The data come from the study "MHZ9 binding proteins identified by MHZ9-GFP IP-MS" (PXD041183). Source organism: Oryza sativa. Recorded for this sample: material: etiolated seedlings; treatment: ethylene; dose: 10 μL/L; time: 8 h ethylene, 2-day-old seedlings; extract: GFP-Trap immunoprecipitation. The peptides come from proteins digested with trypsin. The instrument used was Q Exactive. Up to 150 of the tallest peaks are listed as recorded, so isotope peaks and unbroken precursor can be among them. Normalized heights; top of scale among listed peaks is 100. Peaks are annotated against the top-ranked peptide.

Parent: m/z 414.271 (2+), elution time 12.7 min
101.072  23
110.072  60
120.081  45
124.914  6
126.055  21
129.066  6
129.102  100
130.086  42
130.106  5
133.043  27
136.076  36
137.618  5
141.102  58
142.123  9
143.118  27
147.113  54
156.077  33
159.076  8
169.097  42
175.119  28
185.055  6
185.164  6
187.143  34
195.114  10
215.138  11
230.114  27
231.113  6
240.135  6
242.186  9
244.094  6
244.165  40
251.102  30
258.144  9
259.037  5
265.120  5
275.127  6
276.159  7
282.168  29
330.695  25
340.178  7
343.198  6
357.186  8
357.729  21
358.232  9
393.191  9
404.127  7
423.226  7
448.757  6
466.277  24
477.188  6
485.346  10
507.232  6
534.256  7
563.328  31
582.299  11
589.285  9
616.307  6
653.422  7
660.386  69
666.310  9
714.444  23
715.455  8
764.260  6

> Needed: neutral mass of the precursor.
826.527 Da, found by subtracting 1.00728 from the m/z and multiplying the difference by 2.

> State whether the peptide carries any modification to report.
No modifications to list.

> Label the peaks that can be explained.
129.102 y(1)-H2O
147.113 y(1)
130.086 y(1)-NH3
244.165 y(2)
187.143 a(2)
101.072 Q immonium
714.444 y(6)
357.729 y(6)++
215.138 b(2)
485.346 y(4)
358.232 y(6)++ 13C
343.198 b(3)
130.106 y(1)-H2O 13C

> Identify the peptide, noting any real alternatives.
ITQLKPK
Conf.: highly likely, 90%